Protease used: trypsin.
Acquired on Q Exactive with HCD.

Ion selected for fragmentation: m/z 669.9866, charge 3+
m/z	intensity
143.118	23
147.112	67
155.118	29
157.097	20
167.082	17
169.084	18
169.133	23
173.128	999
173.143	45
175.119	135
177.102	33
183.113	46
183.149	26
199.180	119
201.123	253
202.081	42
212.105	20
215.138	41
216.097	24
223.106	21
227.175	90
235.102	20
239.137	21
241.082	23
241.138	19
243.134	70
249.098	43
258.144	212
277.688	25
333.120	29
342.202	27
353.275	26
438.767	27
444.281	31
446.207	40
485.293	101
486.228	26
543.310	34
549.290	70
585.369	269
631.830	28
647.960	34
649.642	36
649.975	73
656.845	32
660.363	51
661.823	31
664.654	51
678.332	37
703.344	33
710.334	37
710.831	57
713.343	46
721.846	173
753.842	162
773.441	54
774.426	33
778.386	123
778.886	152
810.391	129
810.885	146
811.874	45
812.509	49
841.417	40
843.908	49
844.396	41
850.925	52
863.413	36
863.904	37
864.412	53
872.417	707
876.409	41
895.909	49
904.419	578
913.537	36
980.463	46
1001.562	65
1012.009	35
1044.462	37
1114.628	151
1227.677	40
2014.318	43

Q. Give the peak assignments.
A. 173.13 [a2]; 872.42 [y15-CH4SO²⁺]; 904.42 [y15²⁺]; 201.12 [b2]; 258.14 [b3]; 721.85 [y12-CH4SO²⁺]; 753.84 [y12²⁺]; 778.89 [y13-CH4SO²⁺ M+1]; 810.89 [y13²⁺ M+1]; 175.12 [y1]; 810.39 [y13²⁺]; 778.39 [y13-CH4SO²⁺]; 485.29 [y4-CH4SO]; 549.29 [y4]; 710.83 [y11²⁺ M+1]; 895.91 [y15-NH3²⁺]; 183.11 [b2-H2O]; 446.21 [int(MLSN)]; 1044.46 [y8-NH3]; 678.33 [y11-CH4SO²⁺]; 710.33 [y11²⁺]; 703.34 [b7]; 333.12 [int(SNM)]

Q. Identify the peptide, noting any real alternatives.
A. TVGMLSNMISFYDM[Oxidation]ARR (98%)

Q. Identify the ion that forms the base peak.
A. m/z 173.128 corresponds to a2, i.e. the first 2 residues (TV), charge 1+, minus CO.

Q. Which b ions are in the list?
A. b2, b3 and b7.